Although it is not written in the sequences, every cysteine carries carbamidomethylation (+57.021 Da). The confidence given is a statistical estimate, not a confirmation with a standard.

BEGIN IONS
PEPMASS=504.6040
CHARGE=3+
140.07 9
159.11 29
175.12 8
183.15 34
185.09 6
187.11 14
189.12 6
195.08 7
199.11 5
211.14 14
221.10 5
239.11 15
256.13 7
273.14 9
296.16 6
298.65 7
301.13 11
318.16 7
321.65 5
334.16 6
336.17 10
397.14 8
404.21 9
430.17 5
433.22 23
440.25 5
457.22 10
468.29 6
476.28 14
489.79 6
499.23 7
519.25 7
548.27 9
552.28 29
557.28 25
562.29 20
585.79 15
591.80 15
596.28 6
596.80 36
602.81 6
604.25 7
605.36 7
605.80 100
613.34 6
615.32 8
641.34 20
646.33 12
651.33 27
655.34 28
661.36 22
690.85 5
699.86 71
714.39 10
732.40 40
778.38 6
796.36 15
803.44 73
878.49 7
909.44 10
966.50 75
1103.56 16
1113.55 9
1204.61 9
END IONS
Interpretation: IPPTHYAASRAASVA (confidence 99%)
Formula: C67H106N20O20; Calculated mass: 1510.7892 Da; Mass error: +0.6 ppm; Backbone bonds with an ion: 9 of 14; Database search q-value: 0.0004; Organism: Mus musculus; Observed mass: 1510.790 Da; Order taken from the database: S9-S13, V14-A15
Ions assigned: internal-SV-CO 159.11; a2 183.15; internal-SV 187.11; y2 189.12; internal-PT 199.11; b2 211.14; internal-TH-H2O 221.10; internal-TH 239.11; internal-HY-CO 273.14; internal-PPT 296.16; internal-HY 301.13; internal-PTH-H2O 318.16; internal-PTH 336.17; internal-PPTH 433.22; internal-PTHY 499.23; y11++ 552.28; internal-PPTHY 596.28; y12++ 602.81; y13++ 651.33; y7 661.36; y14-H2O++ 690.85; y14++ 699.86; y8-H2O 714.39; y8 732.40; y9 803.44; y10 966.50; y11 1103.56; y12 1204.61

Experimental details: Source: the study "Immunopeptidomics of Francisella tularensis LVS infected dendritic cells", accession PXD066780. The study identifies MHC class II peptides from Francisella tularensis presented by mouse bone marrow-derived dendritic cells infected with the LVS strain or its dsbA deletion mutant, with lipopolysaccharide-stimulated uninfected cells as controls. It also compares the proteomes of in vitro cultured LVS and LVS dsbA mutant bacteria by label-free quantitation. Undigested sample; no protease applied. Run on Q Exactive.